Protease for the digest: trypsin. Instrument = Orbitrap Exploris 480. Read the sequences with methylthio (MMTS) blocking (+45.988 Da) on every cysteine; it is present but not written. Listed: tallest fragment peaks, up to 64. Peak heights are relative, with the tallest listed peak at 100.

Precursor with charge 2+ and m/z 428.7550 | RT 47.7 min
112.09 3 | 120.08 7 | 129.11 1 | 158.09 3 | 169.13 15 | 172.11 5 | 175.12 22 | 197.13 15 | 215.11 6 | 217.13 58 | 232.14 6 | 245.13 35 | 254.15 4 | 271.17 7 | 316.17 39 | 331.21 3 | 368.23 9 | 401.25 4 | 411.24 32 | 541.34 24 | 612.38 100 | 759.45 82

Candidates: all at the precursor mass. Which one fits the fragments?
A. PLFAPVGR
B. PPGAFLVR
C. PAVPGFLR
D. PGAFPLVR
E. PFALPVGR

Candidate E. Matching the b and y ions to the spectrum gives 4 for A, 2 for B, 2 for C, 2 for D and 9 for E.

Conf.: very strong, 99%
Peak labels: 612.38: y6, 759.45: y7, 217.13: a2, 316.17: b3, 245.13: b2, 411.24: b4-H2O, 541.34: y5, 175.12: y1, 197.13: internal PV, 169.13: internal PV-CO, 120.08: Imm-F, 271.17: y5^2, 215.11: y2-NH3, 232.14: y2, 254.15: internal PVG, 331.21: y3, 158.09: y1-NH3, 112.09: Imm-R-NH3